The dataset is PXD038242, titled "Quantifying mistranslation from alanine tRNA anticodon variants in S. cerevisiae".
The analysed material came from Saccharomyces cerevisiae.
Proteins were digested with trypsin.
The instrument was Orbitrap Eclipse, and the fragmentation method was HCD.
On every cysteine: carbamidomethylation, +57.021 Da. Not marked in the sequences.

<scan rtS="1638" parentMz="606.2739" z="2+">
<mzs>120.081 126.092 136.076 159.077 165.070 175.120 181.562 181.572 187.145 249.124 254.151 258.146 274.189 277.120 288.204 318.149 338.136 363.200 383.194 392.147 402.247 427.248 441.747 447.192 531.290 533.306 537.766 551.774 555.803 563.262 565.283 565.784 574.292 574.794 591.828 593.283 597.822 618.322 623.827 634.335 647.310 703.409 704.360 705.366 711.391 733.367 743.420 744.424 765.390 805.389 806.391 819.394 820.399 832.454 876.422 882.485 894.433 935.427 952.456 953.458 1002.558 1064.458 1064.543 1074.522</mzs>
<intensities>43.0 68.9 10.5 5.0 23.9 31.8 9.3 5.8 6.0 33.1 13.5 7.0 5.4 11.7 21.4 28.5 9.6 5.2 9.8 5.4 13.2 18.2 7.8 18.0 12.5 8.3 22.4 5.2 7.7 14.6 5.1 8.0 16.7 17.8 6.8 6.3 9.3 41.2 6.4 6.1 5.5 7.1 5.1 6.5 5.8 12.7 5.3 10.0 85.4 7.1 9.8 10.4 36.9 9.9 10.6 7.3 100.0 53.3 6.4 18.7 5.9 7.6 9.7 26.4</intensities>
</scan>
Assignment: FEDSK(+42.01)CDIR
P(correct): 99%
Lower-ranked matches: none found
Calculated mass: 1210.5288 Da
Backbone bonds with an ion: 6 of 8
Protein: Ribosomal lysine N-methyltransferase 3 (RKM3, P38222)
Species: Saccharomyces cerevisiae
Neutral mass: 1210.533 Da
Residues the ladder does not order: F1-E2, C6-D7
Fragment ions:
126.092	K(ac)-NH3 immonium
935.427	y7
120.081	F immonium
820.399	y6
249.124	a2
175.120	y1
288.204	y2
563.262	y4
733.367	y5
277.120	b2
392.147	b3